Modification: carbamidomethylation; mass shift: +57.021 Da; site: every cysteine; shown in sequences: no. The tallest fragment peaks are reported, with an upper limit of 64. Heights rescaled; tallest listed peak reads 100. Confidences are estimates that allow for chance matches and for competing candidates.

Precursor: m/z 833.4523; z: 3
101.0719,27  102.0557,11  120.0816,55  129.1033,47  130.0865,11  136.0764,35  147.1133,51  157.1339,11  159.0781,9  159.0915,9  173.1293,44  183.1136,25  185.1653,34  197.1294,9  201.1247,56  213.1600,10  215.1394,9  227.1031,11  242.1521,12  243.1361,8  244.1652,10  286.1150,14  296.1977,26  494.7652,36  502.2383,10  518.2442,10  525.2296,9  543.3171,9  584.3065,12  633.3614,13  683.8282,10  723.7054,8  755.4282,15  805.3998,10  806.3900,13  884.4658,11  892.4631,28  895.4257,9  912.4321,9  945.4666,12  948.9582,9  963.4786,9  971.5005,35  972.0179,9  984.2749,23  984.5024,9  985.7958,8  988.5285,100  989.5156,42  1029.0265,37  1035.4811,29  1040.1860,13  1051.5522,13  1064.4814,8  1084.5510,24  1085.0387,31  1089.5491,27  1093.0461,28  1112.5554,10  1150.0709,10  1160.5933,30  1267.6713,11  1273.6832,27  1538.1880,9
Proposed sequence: LSIQDNNVDLILATPPFSRQEK (confidence 90%)
Monoisotopic mass: 2497.3177 Da; Precursor mass error: +7.0 ppm; Cleavages seen: 9 of 21; Organism: Homo sapiens
Assignments:
y8: 988.5285
b2: 201.1247
immonium F: 120.0816
y1: 147.1133
y1-H2O: 129.1033
a2: 173.1293
y18²⁺: 1029.0265
y8²⁺: 494.7652
y8-NH3: 971.5005
y10: 1160.5933
y19²⁺: 1093.0461
y9: 1089.5491
y11: 1273.6832
immonium Q: 101.0719
b3-H2O: 296.1977
b2-H2O: 183.1136
y19-NH3²⁺: 1084.5510
y1-NH3: 130.0865
immonium E: 102.0557
b10: 1112.5554

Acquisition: Source species: Homo sapiens. Sample conditions: method: Q Exactive, LC-MS/MS. The digesting enzyme was trypsin. Fragmentation: HCD.